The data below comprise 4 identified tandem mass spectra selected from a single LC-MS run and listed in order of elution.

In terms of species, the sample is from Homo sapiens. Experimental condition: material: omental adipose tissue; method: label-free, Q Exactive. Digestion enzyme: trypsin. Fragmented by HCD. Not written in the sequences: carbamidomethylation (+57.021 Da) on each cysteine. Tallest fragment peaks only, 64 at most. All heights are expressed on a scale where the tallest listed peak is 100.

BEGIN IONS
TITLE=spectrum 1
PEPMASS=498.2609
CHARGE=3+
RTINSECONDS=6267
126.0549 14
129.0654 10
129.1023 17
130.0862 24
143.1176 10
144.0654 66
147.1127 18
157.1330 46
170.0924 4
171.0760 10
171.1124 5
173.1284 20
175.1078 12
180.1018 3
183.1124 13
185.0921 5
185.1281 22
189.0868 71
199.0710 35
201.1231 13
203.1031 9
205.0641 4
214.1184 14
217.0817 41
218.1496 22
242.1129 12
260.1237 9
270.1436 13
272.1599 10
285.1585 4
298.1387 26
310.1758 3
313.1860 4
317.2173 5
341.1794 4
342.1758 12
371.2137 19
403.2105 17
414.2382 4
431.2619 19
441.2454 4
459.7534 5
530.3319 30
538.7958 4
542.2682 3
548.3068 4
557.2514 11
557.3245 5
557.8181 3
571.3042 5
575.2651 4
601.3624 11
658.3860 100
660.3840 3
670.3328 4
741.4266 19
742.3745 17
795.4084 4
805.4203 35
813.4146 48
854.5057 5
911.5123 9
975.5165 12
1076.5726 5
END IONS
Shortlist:
1) DTVTTGLM[Oxidation]GAVNVAK, probability 99%
Precursor mass error: +0.4 ppm
From protein: Perilipin-4 (PLIN4, Q96Q06)
Fragment annotation: 658.3860 is y7, 189.0868 is a2, 217.0817 is b2, 199.0710 is b2-H2O, 805.4203 is y8, 530.3319 is y5, 298.1387 is b3-H2O, 130.0862 is y1-NH3, 218.1496 is y2, 741.4266 is y8-CH4SO, 431.2619 is y4, 371.2137 is y8-CH4SO²⁺, 147.1127 is y1, 129.1023 is y1-H2O, 403.2105 is y8²⁺, 214.1184 is internal VN, 201.1231 is y2-NH3, 242.1129 is internal TTG-H2O, 342.1758 is internal GAVN, 975.5165 is y10, 175.1078 is internal TT-CO, 557.2514 is b6-H2O, 601.3624 is y6, 143.1176 is internal GL-CO, 129.0654 is internal GA, 272.1599 is internal TGL, 203.1031 is internal TT, 260.1237 is internal TTG, 1076.5726 is y11, 854.5057 is y9-CH4SO, 185.0921 is internal TT-H2O, 317.2173 is y3, 459.7534 is y9²⁺, 171.1124 is internal GL, 670.3328 is b7-H2O, 538.7958 is y11²⁺, 414.2382 is y4-NH3, 205.0641 is internal M[Oxidation]G, 313.1860 is internal VNV, 575.2651 is b6

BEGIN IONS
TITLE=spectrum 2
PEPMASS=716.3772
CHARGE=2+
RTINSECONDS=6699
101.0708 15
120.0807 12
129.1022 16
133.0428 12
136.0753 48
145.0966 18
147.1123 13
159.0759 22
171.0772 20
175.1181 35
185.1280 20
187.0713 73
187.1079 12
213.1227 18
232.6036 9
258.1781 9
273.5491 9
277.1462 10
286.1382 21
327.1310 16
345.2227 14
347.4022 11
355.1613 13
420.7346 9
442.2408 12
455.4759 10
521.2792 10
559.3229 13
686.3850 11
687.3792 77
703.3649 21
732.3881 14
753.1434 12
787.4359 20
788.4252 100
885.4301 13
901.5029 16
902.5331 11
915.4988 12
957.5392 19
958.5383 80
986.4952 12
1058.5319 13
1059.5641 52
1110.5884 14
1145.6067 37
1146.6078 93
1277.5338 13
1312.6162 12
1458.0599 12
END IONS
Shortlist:
1) DAVSTGLTGAVN[Deamidated]VAR, probability 99%
Precursor mass error: +2.3 ppm
From protein: Perilipin-4 (PLIN4, Q96Q06)
Fragment annotation: 788.4252 is y8, 1146.6078 is y12, 958.5383 is y10, 687.3792 is y7, 187.0713 is b2, 1059.5641 is y11, 175.1181 is y1, 159.0759 is a2, 286.1382 is b3, 901.5029 is y9, 345.2227 is y3, 559.3229 is y5, 355.1613 is b4-H2O, 187.1079 is internal VS, 442.2408 is y4-H2O, 521.2792 is y11-H2O²⁺

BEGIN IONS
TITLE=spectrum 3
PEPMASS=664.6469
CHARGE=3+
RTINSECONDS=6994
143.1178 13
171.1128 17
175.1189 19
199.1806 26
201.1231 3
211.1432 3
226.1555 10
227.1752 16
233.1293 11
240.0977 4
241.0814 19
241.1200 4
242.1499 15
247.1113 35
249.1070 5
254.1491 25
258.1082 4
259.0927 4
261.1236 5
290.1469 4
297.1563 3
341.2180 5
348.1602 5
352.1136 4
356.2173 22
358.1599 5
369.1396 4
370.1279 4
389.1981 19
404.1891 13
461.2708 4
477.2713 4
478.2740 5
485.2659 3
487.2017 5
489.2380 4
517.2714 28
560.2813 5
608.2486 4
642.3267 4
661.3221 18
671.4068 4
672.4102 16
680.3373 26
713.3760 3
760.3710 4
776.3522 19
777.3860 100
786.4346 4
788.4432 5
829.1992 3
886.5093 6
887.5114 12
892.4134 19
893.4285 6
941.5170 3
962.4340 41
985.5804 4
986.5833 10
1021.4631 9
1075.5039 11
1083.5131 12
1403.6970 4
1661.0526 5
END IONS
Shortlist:
1) IIEVEEEQEDPYLNDR at M+1, probability 90%
From protein: Fibulin-1 (FBLN1, P23142)
Fragment annotation: 777.3860 is y6, 517.2714 is y4, 199.1806 is a2, 680.3373 is y5, 356.2173 is b3, 175.1189 is y1, 241.0814 is internal EE-H2O, 389.1981 is y6²⁺, 892.4134 is y7, 227.1752 is b2, 404.1891 is y3, 233.1293 is internal PY-CO, 1021.4631 is y8, 487.2017 is internal EVEE, 261.1236 is internal PY, 358.1599 is internal EVE, 240.0977 is internal EQ-H2O, 259.0927 is internal EE, 258.1082 is internal EQ, 290.1469 is y2, 489.2380 is internal DPYL, 760.3710 is y6-NH3, 713.3760 is b6

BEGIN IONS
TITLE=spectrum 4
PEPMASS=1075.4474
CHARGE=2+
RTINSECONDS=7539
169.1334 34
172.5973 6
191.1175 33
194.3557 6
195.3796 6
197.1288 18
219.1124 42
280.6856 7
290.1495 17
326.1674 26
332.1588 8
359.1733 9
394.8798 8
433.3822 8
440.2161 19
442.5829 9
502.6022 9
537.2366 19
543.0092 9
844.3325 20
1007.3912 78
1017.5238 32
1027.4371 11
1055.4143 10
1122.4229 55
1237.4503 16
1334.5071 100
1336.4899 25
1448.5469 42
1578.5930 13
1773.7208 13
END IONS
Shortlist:
1) AFASPVENPDN[Deamidated]YCFCTEK, probability 99%
Precursor mass error: +1.6 ppm
From protein: Platelet glycoprotein 4 (CD36, P16671)
Fragment annotation: 1334.5071 is y10, 1007.3912 is y7, 1122.4229 is y8, 1448.5469 is y11, 219.1124 is b2, 169.1334 is internal PV-CO, 191.1175 is a2, 844.3325 is y6, 537.2366 is y4, 440.2161 is internal PVEN, 197.1288 is internal PV, 290.1495 is b3, 1237.4503 is y9, 359.1733 is b4-H2O